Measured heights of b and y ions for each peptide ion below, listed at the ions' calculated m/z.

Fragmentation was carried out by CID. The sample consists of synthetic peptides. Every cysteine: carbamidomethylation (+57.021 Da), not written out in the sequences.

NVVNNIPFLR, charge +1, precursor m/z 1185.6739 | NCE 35
427.230 93 b4
532.324 999 y4
541.273 386 b5
645.408 493 y5
654.357 679 b6
751.410 53 b7
759.451 413 y6
873.494 186 y7
898.478 67 b8
972.562 120 y8
1011.562 186 b9
1071.631 146 y9

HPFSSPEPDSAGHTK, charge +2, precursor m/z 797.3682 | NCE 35
235.119 250 b2
382.187 30 b3
442.241 30 y4
469.219 10 b4
556.251 80 b5
600.310 240 y6
605.262 20 b12++
606.778 50 y12++
673.792 60 b13++
680.312 40 y13++
715.337 90 y7
724.315 140 b14++
728.839 999 y14++
782.347 110 b7
812.390 140 y8
994.427 150 b9
1038.485 200 y10
1081.458 10 b10
1125.517 70 y11
1152.496 10 b11
1209.517 10 b12
1212.549 370 y12
1359.618 989 y13
1456.670 40 y14

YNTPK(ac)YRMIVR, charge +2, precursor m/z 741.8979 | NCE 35
274.187 80 y2
278.114 210 b2
323.663 10 b5++
337.710 20 y5++
379.161 110 b3
387.271 80 y3
405.195 10 b6++
419.242 30 y6++
476.214 20 b4
483.246 30 b7++
518.312 250 y4
552.821 569 y8++
603.345 280 y9++
646.320 40 b5
654.842 70 b10++
660.366 180 y10++
674.413 60 y5
809.383 10 b6
837.476 40 y6
965.484 150 b7
1007.582 30 y7
1096.524 70 b8
1104.635 110 y8
1205.682 30 y9
1209.609 180 b9
1308.677 999 b10

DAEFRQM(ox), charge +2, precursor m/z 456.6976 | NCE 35
166.053 95 y1
187.071 357 b2
294.112 143 y2
316.114 523 b3
363.666 476 y5++
374.175 24 b6++
399.184 619 y6++
450.213 642 y3
463.182 48 b4
597.281 999 y4
619.283 285 b5
726.324 428 y5
747.342 166 b6